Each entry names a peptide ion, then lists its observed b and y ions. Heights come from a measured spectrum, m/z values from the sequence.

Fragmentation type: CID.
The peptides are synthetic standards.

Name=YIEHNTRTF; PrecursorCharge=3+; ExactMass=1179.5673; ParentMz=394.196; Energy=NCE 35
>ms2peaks
  166.086[11%] (y1)
  267.134[5%] (y2)
  272.132[5%] (b4^2)
  277.155[19%] (b2)
  319.666[2%] (y5^2)
  329.153[6%] (b5^2)
  379.677[16%] (b6^2)
  388.196[44%] (y6^2)
  423.235[3%] (y3)
  452.717[100%] (y7^2)
  457.728[4%] (b7^2)
  509.259[78%] (y8^2)
  524.283[4%] (y4)
  543.256[2%] (b4)
  638.326[8%] (y5)

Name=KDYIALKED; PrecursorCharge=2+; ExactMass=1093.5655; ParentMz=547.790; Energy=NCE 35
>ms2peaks
  244.129[29%] (b2)
  252.637[2%] (y4^2)
  263.087[12%] (y2)
  288.155[3%] (y5^2)
  344.697[9%] (y6^2)
  352.703[2%] (b6^2)
  391.182[48%] (y3)
  407.193[19%] (b3)
  426.229[5%] (y7^2)
  481.271[56%] (b8^2)
  483.743[12%] (y8^2)
  504.266[48%] (y4)
  520.277[40%] (b4)
  575.304[71%] (y5)
  591.314[24%] (b5)
  688.388[44%] (y6)
  704.398[100%] (b6)
  832.493[71%] (b7)
  851.451[63%] (y7)
  961.535[1%] (b8)
  966.478[79%] (y8)

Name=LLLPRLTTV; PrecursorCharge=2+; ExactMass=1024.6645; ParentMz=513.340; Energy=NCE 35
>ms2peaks
  219.134[6%] (y2)
  227.175[48%] (b2)
  295.187[9%] (y5^2)
  320.182[1%] (y3)
  340.259[25%] (b3)
  343.713[1%] (y6^2)
  400.255[42%] (y7^2)
  404.276[2%] (b7^2)
  433.266[2%] (y4)
  437.312[2%] (b4)
  454.800[26%] (b8^2)
  456.797[4%] (y8^2)
  589.367[1%] (y5)
  593.413[1%] (b5)
  686.420[100%] (y6)
  706.497[2%] (b6)
  799.504[68%] (y7)
  807.545[12%] (b7)
  908.593[9%] (b8)
  912.588[2%] (y8)

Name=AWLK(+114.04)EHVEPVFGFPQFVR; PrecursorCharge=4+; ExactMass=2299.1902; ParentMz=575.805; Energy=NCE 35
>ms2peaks
  258.124[3%] (b2)
  274.187[2%] (y2)
  323.687[93%] (y5^2)
  371.208[2%] (b3)
  397.221[4%] (y6^2)
  421.256[16%] (y3)
  484.254[2%] (b11^3)
  499.266[4%] (y8^2)
  503.261[12%] (b12^3)
  549.314[18%] (y4)
  552.284[9%] (b13^3)
  554.283[2%] (b8^2)
  563.291[2%] (y14^3)
  584.635[1%] (b14^3)
  597.327[1%] (y10^2)
  627.321[2%] (b15^3)
  644.004[1%] (y15^3)
  646.367[74%] (y5)
  652.343[15%] (b10^2)
  676.344[4%] (b16^3)
  681.699[4%] (y16^3)
  709.367[2%] (b17^3)
  725.878[8%] (b11^2)
  742.388[2%] (b5)
  754.388[100%] (b12^2)
  793.436[2%] (y6)
  827.922[94%] (b13^2)
  850.457[3%] (y7)
  940.478[2%] (b15^2)

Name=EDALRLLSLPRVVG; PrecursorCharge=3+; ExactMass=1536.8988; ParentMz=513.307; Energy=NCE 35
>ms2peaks
  175.108[1%] (y2)
  215.642[1%] (y4^2)
  264.169[14%] (y5^2)
  320.711[4%] (y6^2)
  364.227[5%] (y7^2)
  406.237[9%] (b7^2)
  420.769[2%] (y8^2)
  430.277[3%] (y4)
  449.753[5%] (b8^2)
  477.311[2%] (y9^2)
  527.330[100%] (y5)
  555.361[6%] (y10^2)
  611.903[3%] (y11^2)
  632.872[1%] (b11^2)
  640.414[7%] (y6)
  647.422[10%] (y12^2)
  682.406[6%] (b12^2)
  698.383[1%] (b6)
  727.446[54%] (y7)
  731.941[4%] (b13^2)
  811.467[2%] (b7)
  840.530[1%] (y8)
  898.499[3%] (b8)